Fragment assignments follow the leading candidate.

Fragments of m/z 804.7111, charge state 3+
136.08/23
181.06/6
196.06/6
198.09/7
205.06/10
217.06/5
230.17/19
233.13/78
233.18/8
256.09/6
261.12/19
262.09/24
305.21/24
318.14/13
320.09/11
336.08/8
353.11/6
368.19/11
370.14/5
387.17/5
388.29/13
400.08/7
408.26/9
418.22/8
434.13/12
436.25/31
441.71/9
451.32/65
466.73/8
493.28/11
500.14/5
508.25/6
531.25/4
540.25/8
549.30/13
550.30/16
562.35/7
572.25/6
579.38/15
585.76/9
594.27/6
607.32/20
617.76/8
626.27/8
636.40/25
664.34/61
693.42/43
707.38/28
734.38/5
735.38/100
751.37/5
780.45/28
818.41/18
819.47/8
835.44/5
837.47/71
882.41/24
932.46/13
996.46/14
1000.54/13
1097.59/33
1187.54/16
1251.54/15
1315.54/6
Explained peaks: 136.08 Imm-Y, 205.06 internal M(+15.99)G, 233.13 internal PY-CO, 261.12 internal PY, 262.09 internal M(+15.99)N, 305.21 intact tag, 318.14 internal PYG, 320.09 internal M(+15.99)GD, 408.26 a1, 434.13 internal NM(+15.99)GD, 436.25 b1, 451.32 y1, 493.28 b2, 549.30 y8++, 550.30 b3, 562.35 y2-NH3, 579.38 y2, 607.32 b4, 636.40 y3, 664.34 b5, 693.42 y4, 707.38 a6, 735.38 b6, 780.45 y5, 818.41 b7-CH4SO, 819.47 y6-H2O, 837.47 y6, 882.41 b7, 932.46 b8-CH4SO, 996.46 b8, 1000.54 y7, 1097.59 y8, 1251.54 b11-CH4SO, 1315.54 b11
Best match: (+304.21)-MGGGGAM(+15.99)NM(+15.99)GDPYGSGGQK(+304.21)
Confidence: very high, 99%
Other possibilities: none
Modifications: a TMTpro tag on the N-terminus, oxidation on M7, oxidation on M9 and a TMTpro tag on K19 | Calculated mass: 2411.1165 Da | Bonds covered: 16 of 18 | Taxon: Homo sapiens | Measured neutral mass: 2411.111 Da | Residues the ladder does not order: M9-D11

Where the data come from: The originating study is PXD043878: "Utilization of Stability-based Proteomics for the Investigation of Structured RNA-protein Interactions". In terms of species, the sample is from Homo sapiens. Conditions of this sample: strain: LNCaP; material: nuclear lysate. The enzyme used for digestion was trypsin. For these measurements the instrument was Orbitrap Exploris 480 and fragmentation was done by HCD.